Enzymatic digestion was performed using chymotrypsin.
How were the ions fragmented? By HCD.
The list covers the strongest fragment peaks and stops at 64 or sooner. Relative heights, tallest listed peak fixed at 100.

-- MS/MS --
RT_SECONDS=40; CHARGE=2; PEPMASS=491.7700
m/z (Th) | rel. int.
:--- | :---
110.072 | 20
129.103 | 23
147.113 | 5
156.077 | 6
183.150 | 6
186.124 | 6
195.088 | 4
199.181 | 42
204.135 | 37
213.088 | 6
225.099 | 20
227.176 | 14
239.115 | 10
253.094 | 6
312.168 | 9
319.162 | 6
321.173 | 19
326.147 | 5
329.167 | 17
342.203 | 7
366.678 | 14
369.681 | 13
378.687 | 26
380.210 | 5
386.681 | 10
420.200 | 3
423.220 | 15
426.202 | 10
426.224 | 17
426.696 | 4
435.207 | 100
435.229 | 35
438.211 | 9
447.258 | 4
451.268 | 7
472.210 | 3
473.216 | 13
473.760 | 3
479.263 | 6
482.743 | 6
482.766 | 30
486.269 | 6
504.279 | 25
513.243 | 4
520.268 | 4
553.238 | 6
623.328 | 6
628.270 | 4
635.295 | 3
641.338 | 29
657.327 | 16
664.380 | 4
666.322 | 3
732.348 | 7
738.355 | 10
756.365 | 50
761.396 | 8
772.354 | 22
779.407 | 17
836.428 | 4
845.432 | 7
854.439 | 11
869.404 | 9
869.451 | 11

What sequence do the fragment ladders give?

In neutral form, the 2+ precursor at m/z 491.7700 has a mass of 981.525 Da.

y fragments, read from the C-terminus, starting with one water and one proton (19.018):
y1 147.113: +128.095 = K
y2 204.135: +57.022 = G
y3 319.162: +115.027 = D
y4 447.258: +128.096 = K
y5 504.279: +57.021 = G
y6 641.338: +137.059 = H
y7 756.365: +115.027 = D
y8 869.451: +113.086 = L/I
Last y ion to MH+: 113.08 = L/I

Reading from the N-terminal end, the b series starts at a proton (1.007):
b2 227.176: +226.169 = a gap consistent with L/I + L/I
b3 342.203: +115.027 = D
b4 479.263: +137.060 = H
b6 664.380: +185.117 = possibly G + K
b7 779.407: +115.027 = D
b8 836.428: +57.021 = G
Between the last b ion and the whole peptide (MH+ - H2O): 128.09 = K

Result: ILDHGKDGK, 981.524 Da (calculated). The mass differences alone cannot distinguish L from I.

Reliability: 99%
Assigned peaks:
- H immonium, 110.072
- y(1)-H2O+, 129.103
- y(1)+, 147.113
- y(2)-H2O+, 186.124
- int(HG), 195.088
- a(2)+, 199.181
- y(2)+, 204.135
- int(DH-CO), 225.099
- b(2)+, 227.176
- int(DH), 253.094
- y(6)-H2O++, 312.168
- y(3)+, 319.162
- y(6)++, 321.173
- b(3)+, 342.203
- y(7)-H2O++, 369.681
- y(7)++, 378.687
- y(8)-H2O++, 426.224
- y(8)++, 435.229
- int(DHGK), 438.211
- y(4)+, 447.258
- a(4)+, 451.268
- b(4)+, 479.263
- prec-H2O++, 482.766
- y(5)-H2O+, 486.269
- y(5)+, 504.279
- y(6)-H2O+, 623.328
- y(6)+, 641.338
- b(6)+, 664.380
- y(7)-H2O+, 738.355
- y(7)+, 756.365
- b(7)-H2O+, 761.396
- b(7)+, 779.407
- b(8)+, 836.428
- y(8)+, 869.451